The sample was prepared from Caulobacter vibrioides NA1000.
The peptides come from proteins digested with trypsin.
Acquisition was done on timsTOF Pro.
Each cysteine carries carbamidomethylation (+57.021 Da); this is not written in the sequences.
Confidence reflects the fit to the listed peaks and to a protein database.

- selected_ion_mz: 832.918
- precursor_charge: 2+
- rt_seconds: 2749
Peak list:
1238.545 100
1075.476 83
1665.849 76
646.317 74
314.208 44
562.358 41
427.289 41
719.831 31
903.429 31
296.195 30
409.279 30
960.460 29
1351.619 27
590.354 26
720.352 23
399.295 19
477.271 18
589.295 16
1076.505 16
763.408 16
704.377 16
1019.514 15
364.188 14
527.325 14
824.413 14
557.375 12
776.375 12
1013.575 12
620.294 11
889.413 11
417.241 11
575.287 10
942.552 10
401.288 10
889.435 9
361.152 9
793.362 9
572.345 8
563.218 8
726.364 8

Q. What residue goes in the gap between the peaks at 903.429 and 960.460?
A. Spacing 57.031 -> glycine (G), residue mass 57.021.

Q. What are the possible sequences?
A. LLSLYN[+0.9840]GAWGGDIER [secure, 99%]

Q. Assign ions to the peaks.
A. 296.195 is b(3)-H2O, 314.208 is b(3), 364.188 is internal-SLY, 399.295 is a(4), 409.279 is b(4)-H2O, 417.241 is y(3), 427.289 is b(4), 477.271 is internal-LSLY, 562.358 is a(5), 572.345 is b(5)-H2O, 589.295 is y(5), 590.354 is b(5), 646.317 is y(6), 719.831 is y(13)++, 776.375 is y(14)++, 824.413 is precursor-NH3++, 903.429 is y(8), 960.460 is y(9), 1019.514 is b(9), 1075.476 is y(10), 1238.545 is y(11), 1351.619 is y(12)

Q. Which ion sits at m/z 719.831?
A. For m/z 719.831, the assignment is y(13)++: the last 13 residues (SLYNGAWGGDIER), charge 2+.